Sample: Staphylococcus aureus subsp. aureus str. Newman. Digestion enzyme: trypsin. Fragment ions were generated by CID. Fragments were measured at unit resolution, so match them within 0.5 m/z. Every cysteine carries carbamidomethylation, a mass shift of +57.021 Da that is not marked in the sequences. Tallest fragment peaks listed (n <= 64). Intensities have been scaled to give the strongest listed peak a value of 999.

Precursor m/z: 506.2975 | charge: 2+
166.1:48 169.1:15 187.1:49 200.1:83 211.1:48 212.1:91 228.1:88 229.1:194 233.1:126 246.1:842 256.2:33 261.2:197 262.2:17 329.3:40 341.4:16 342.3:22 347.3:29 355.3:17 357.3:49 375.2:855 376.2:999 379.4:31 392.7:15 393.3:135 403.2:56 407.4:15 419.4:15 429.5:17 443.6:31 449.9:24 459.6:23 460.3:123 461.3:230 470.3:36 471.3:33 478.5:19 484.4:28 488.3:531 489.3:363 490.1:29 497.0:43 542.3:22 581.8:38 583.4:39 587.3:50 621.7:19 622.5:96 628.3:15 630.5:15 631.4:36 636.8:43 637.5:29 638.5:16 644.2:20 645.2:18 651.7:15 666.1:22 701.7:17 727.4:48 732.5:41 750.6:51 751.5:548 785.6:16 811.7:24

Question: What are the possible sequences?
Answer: IFPAIDIGR[+10.0083] [95%]

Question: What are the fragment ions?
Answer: 233.1: a2 | 261.2: b2 | 376.2: y7^2 | 449.9: y8^2 | 470.3: y4 | 542.3: b5 | 583.4: y5 | 751.5: y7

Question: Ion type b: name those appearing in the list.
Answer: b2 and b5.

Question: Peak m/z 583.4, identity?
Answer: The peak at m/z 583.4 is assigned to y5, which represents the last 5 residues (IDIGR), charge 1+.

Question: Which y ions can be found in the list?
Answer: y4, y5, y7 and y8.